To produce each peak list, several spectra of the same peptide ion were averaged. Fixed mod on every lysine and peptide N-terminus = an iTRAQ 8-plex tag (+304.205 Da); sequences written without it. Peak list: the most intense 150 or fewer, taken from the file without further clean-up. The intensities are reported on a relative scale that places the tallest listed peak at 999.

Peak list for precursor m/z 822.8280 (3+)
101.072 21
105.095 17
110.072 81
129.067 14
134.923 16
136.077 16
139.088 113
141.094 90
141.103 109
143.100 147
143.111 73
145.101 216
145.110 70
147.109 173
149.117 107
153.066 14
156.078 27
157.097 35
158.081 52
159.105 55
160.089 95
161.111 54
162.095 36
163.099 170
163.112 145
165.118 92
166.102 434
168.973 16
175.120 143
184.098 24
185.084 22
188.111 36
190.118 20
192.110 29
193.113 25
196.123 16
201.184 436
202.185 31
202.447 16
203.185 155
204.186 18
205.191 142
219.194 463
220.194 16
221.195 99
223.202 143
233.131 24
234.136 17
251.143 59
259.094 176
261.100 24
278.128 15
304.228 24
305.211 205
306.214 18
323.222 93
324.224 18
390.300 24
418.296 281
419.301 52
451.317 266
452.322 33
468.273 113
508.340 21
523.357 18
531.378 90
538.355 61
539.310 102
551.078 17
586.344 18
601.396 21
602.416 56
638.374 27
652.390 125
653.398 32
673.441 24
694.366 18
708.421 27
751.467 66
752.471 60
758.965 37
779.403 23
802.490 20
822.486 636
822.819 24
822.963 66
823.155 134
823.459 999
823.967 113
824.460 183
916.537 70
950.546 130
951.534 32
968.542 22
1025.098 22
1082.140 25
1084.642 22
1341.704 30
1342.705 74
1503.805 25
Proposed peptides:
#1 LIAAENPAKPLSDSK: 0.99
Elemental formula: C89[13C]21H188N27[15N]3O32; Calculated mass: 2465.4622 Da; Cleavages seen: 10 of 14; Residues whose order the peaks leave open: P7-A8, P10-D13
Peak annotations:
418.30	b1
451.32	y1
305.21	intact tag
950.55	y6
531.38	b2
916.54	b6
538.36	y2
602.42	b3
419.30	b1 isotope
758.97	b9++
452.32	y1 isotope
951.53	y6 isotope
390.30	a1
673.44	b4
822.82	precursor+++
1084.64	b8
1025.10	y14++
968.54	y13++
802.49	b5
306.21	intact tag isotope

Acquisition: Species: Escherichia coli. Frag. method: HCD.